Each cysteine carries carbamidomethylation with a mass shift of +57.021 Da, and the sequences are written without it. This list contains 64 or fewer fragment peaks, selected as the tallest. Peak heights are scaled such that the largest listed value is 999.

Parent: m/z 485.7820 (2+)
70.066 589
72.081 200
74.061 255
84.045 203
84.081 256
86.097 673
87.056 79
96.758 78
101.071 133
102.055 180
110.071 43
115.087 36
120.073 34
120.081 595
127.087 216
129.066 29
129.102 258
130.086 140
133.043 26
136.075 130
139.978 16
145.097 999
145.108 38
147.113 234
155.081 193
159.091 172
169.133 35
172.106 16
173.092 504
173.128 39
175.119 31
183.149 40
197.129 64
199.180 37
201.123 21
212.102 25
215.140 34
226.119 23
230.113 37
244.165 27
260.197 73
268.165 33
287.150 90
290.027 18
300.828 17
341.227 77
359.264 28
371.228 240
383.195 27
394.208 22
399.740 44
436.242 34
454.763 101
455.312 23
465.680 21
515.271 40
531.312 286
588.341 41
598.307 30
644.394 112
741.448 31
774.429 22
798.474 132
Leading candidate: TAGPIGDVLK, 0.99
Elemental formula: C43H75N11O14
Calculated mass: 969.5495 Da
Precursor error: -0.1 ppm
Intensity explained: 67%
Cleavages seen: 7 of 9
Observed mass: 969.549 Da
Annotated peaks: 147.113 (y1) | 260.197 (y2) | 359.264 (y3) | 531.312 (y5) | 644.394 (y6) | 741.448 (y7) | 371.228 (y7++) | 798.474 (y8) | 399.740 (y8++) | 173.092 (b2) | 230.113 (b3) | 129.102 (y1-H2O) | 130.086 (y1-NH3) | 155.081 (b2-H2O) | 212.102 (b3-H2O) | 74.061 (a1) | 145.097 (a2) | 101.071 (internal AG-CO) | 129.066 (internal AG) | 226.119 (internal AGP) | 268.165 (internal GPI) | 383.195 (internal PIGD) | 70.066 (imm. P) | 72.081 (imm. V) | 84.081 (imm. K-NH3) | 86.097 (imm. L/I)

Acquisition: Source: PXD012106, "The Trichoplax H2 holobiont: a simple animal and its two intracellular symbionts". Sample: Trichoplax sp. H2. Experimental condition: material: whole animals. Proteolysis: trypsin. Note that the data were acquired on Q Exactive with HCD fragmentation.